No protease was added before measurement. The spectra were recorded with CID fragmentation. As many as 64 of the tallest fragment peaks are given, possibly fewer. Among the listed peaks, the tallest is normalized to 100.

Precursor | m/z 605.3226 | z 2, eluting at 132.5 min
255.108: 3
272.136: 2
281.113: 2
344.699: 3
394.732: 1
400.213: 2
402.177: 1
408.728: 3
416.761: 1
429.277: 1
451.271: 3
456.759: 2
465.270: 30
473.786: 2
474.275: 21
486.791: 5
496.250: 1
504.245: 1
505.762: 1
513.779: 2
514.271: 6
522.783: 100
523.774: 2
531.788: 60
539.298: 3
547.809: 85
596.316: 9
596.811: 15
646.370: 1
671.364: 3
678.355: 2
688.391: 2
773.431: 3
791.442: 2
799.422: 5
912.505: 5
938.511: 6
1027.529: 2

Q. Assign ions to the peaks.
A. 281.113 (y2); 678.355 (y5); 791.442 (y6); 938.511 (y7); 547.809 (y8++); 272.136 (b2); 688.391 (b5); 344.699 (b5++); 408.728 (b6++); 465.270 (b7++); 522.783 (b8++); 504.245 (y4-H2O); 773.431 (y6-H2O); 539.298 (y8-NH3++); 255.108 (b2-NH3); 402.177 (b3-NH3); 671.364 (b5-NH3); 799.422 (b6-NH3); 400.213 (b6-NH3++); 912.505 (b7-NH3); 456.759 (b7-NH3++); 1027.529 (b8-NH3); 513.779 (b8-H2O++); 596.316 (parent-H2O++); 596.811 (parent-NH3++)

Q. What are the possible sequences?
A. DRFLRQLDF (confident)

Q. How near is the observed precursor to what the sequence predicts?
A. Calculation gives m/z 605.3224, hence an error of +0.4 ppm.

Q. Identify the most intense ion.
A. For m/z 522.783, the assignment is b8++: the first 8 residues (DRFLRQLD), charge 2+.

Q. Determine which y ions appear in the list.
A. y2, y5, y6, y7 and y8.

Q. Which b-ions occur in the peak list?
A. b2, b5, b6, b7 and b8.